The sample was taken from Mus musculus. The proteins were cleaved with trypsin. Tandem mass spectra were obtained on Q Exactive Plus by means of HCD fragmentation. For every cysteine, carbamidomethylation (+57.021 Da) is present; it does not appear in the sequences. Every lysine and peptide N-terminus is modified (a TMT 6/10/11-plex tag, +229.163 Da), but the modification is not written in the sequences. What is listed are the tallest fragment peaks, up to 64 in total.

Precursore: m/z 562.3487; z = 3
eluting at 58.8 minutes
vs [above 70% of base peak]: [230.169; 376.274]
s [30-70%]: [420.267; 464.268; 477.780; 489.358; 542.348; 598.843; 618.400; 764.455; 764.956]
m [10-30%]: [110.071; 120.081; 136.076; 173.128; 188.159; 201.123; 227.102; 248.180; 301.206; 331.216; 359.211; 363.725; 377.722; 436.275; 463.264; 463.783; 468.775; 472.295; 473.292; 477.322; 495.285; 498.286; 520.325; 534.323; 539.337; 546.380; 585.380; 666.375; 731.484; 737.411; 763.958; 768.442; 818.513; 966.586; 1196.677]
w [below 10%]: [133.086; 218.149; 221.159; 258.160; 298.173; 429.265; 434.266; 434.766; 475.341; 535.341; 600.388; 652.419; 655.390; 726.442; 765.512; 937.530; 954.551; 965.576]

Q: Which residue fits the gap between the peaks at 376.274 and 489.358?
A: Between the peaks lies a gap of 113.084, matching leucine or isoleucine (L/I), for which the residue mass is 113.084.

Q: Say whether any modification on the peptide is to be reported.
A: Negative.

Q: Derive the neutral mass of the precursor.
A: 1684.024 Da, found by subtracting 1.00728 from the m/z and multiplying the difference by 3.

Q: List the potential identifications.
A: ERPAAISIEIK
Conf.: 99%

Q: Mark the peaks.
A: 230.17 tag ion, 376.27 y1, 489.36 y2, 598.84 b9++, 618.40 y3, 477.78 b7++, 359.21 b1, 737.41 b5-NH3, 818.51 y5, 377.72 b5++, 468.78 b7-H2O++, 1196.68 b9, 666.38 b4-NH3, 731.48 y4, 498.29 b2-NH3, 331.22 a1, 534.32 b8++, 298.17 b3-NH3++, 434.77 b6++ iso1, 434.27 b6++, 954.55 b7, 937.53 b7-NH3, 655.39 b10++, 600.39 y3-H2O, 258.16 b2++